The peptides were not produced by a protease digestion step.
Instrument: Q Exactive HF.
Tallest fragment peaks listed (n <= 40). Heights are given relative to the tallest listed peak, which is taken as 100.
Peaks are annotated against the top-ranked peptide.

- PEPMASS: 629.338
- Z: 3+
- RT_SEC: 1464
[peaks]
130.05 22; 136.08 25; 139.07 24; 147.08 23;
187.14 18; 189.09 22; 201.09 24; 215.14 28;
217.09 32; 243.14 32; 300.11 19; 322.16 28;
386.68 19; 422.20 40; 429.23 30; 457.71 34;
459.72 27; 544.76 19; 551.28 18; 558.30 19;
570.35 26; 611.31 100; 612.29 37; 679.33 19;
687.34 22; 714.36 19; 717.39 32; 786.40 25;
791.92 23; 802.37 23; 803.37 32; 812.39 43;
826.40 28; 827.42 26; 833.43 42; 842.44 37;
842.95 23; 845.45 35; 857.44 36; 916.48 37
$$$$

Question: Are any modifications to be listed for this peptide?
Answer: None to report.

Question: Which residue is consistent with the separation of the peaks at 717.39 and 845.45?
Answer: The observed gap, 128.06, agrees with the residue mass of glutamine (Q), 128.06.

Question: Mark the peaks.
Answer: 717.39: y7, 845.45: y8 +Q, 916.48: y9 +A, 201.09: b2 +AE, 687.34: b6, 786.40: b7 +V, 857.44: b8 +A, 429.23: b8^2+, 791.92: b15^2+, 842.44: b16^2+ +T, 833.43: b16-18^2+

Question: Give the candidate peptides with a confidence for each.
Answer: AETEKQVALAQGRAETLA
How sure: 99%

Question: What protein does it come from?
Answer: FH1/FH2 domain-containing protein 1 (FHOD1, Q9Y613), residues 450 to 467.

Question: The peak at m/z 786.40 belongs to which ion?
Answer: The signal at m/z 786.40 is annotated b7: the first 7 residues (AETEKQV), charge 1+.

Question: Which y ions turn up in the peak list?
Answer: y7, y8 and y9.

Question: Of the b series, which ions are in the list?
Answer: b2, b6, b7, b8, b15 and b16.